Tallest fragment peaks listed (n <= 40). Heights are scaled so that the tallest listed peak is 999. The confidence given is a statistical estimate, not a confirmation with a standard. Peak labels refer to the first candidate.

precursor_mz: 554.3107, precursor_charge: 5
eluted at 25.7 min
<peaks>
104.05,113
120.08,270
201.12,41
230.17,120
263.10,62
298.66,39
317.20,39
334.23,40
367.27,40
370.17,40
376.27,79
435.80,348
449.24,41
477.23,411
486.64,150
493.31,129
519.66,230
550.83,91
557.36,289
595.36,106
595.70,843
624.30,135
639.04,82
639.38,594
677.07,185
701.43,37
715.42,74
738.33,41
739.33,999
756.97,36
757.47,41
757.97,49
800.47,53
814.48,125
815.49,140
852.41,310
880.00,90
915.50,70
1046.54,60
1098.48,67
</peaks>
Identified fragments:
376.27	y1
367.27	y2^2
435.80	y3^2
493.31	y4^2
550.83	y5^2
486.64	y6^3
519.66	y7^3
557.36	y8^3
595.70	y9^3
639.38	y10^3
677.07	y11^3
715.42	y12^3
317.20	b1
477.23	b2
624.30	b3
739.33	b4
852.41	b5
1098.48	b7
449.24	a2
263.10	int FD
104.05	imm(M)
120.08	imm(F)
230.17	intact tag
Top hit: (tmt)-SC(cam)FDLMDIVK(tmt)DDHK(tmt)K(tmt)
Conf.: 0.99
Intensity explained: 84%; Bond coverage: 14 of 14; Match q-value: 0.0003; Protein match: Importin N-terminal domain-containing protein (CTHT_0036850, G0S7M4); Position in protein: 199-213

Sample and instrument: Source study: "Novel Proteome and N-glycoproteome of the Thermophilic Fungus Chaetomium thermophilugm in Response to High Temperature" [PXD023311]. Species sampled: Thermochaetoides thermophila. Experimental condition: strain: CGMCC 3.17990; material: mycelium; medium: CCM medium; time: 3 days growth; temperature: 30, 50 and 55 °C mixed in one TMT set; fraction: 7. Protease used: trypsin. Acquisition details: instrument Q Exactive Plus, fragmentation HCD.